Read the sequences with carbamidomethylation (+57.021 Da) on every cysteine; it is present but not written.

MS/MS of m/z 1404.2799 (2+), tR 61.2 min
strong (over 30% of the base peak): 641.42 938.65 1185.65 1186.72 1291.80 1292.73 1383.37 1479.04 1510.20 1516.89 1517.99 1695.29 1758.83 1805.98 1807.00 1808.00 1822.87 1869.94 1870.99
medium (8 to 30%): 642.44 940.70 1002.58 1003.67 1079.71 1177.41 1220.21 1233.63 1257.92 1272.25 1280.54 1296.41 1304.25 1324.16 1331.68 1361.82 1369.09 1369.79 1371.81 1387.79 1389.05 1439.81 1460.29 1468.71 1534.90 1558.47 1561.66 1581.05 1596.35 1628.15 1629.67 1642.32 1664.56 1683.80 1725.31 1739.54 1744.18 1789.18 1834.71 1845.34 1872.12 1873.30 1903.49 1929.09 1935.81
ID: GPAVLPEPLKPQAAFPQQPSLPTPAQK
Confidence: 0.90
Alternative assignments: none
Modifications: none | Mass error: +2.5 ppm | Matched intensity: 38% | Cleavages seen: 8 of 26 | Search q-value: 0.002 | Protein: Synaptojanin-1 (Synj1, Q8CHC4) | Position in protein: 1230-1256 | Species: Mus musculus | Residues whose order the peaks leave open: G1-L5, P6-K10, P11-Q12, P16-Q18, P19-L21, P22-K27
Assignments:
ion	m/z
y6	641.42
y9	938.65
y12	1291.80
y14	1510.20
y15	1581.05
y17	1805.98
y22²⁺	1185.65
b10	1002.58
b14	1369.79
b15	1516.89
b18	1869.94
y6 13C	642.44
b10 13C	1003.67
y12 13C	1292.73
b15 13C	1517.99
b18 13C	1870.99

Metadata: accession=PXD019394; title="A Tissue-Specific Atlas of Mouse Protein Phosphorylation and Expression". organism=Mus musculus. Recorded for this sample: run type: fraction series; material: brain; extract: whole proteome, in-gel tryptic digest; fraction: 4. Enzyme: trypsin. How were the spectra acquired? On LTQ Orbitrap, using CID. Low-resolution MS/MS; allow 0.5 m/z on fragment masses.